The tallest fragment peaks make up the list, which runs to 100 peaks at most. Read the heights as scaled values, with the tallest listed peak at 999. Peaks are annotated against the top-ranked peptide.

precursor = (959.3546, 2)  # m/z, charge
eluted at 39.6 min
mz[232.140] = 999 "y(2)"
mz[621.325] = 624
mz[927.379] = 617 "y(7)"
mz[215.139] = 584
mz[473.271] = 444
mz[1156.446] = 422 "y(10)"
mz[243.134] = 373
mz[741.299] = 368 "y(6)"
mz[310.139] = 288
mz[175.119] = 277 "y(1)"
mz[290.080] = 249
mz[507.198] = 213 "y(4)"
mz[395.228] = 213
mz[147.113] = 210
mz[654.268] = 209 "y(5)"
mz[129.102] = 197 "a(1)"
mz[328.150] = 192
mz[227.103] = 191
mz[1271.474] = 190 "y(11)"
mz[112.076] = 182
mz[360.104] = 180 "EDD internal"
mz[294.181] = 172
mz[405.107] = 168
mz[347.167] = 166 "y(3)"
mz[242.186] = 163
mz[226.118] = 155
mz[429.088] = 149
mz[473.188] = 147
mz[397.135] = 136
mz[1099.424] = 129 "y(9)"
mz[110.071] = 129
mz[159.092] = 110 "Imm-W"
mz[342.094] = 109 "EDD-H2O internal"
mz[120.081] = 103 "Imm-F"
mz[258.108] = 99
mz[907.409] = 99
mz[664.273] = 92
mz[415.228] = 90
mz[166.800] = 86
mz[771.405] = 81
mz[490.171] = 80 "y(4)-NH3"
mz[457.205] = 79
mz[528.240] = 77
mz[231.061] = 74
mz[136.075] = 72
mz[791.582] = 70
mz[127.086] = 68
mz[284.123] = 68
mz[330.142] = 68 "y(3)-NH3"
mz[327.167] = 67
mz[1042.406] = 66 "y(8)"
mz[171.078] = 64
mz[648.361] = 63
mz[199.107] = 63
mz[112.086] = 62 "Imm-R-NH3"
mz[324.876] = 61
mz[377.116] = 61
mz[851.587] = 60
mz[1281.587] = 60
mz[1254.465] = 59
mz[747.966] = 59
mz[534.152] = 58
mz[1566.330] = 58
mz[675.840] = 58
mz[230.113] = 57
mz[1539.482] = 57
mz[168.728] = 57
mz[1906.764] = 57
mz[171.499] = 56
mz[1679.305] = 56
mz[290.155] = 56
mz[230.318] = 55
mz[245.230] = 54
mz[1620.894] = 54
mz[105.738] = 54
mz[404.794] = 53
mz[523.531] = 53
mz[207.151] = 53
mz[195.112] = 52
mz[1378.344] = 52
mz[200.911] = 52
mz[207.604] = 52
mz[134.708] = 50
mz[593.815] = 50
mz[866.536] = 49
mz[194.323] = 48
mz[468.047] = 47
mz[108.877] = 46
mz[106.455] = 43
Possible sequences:
1. (carb)-IEDDMDGGDWSFC(cam)DGR (prob. 99%)
Calculated mass: 1916.6941 Da
Error: +0.3 ppm
Cleavages seen: 11 of 15
Protein match: Integrin alpha-6 (ITGA6, P23229)
Protein's organism: Homo sapiens
Residues whose order the peaks leave open: I1-M5

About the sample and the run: Taxon: Homo sapiens. Sample details: clinical group: histologically normal; time: adult; material: platelets; extract: SDS-PAGE gel protein fractionation; method: gel fractionation, LTQ Orbitrap Velos; fraction: 35. The digesting enzyme was trypsin. Ions fragmented via HCD.